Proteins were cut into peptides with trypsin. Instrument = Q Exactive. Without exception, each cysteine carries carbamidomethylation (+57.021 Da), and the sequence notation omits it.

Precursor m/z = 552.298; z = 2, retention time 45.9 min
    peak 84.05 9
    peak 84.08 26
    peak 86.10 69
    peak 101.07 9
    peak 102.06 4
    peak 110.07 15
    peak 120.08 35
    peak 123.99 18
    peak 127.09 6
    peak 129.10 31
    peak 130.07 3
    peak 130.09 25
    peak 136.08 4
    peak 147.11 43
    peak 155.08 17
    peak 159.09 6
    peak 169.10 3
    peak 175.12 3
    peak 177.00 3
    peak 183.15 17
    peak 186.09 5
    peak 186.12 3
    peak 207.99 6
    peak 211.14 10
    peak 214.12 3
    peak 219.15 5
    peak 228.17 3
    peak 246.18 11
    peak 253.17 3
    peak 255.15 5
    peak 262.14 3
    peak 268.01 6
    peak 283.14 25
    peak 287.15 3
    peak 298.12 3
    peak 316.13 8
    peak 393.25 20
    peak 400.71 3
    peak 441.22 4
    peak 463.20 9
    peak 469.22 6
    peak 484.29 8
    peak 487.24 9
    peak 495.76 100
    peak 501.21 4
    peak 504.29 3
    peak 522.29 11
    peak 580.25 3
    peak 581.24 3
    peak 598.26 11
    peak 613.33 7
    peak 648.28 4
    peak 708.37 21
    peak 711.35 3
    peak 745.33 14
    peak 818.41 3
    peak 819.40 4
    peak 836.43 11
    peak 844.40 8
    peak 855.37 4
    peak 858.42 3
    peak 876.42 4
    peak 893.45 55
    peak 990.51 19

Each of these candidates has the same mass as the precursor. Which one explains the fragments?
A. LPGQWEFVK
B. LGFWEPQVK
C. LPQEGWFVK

The answer is A. Number of matched b and y ions: 12 for A, 5 for B and 9 for C.

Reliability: 99%
Peak assignments: 84.05: immonium E-H2O, 84.08: immonium K-NH3, 86.10: immonium L/I, 101.07: immonium Q, 102.06: immonium E, 120.08: immonium F, 127.09: int(PG-CO), 129.10: y1-H2O, 130.09: y1-NH3, 147.11: y1, 155.08: int(PG), 159.09: immonium W, 183.15: a2, 186.09: int(GQ), 211.14: b2, 228.17: y2-H2O, 246.18: y2, 283.14: int(PGQ), 298.12: int(WE-H2O), 316.13: int(WE), 393.25: y3, 463.20: int(WEF), 469.22: int(PGQW), 487.24: y8-NH3^2, 495.76: y8^2, 501.21: int(GQWE), 522.29: y4, 598.26: int(PGQWE), 708.37: y5, 711.35: b6, 745.33: int(PGQWEF), 819.40: y6-NH3, 836.43: y6, 858.42: b7, 876.42: y7-NH3, 893.45: y7, 990.51: y8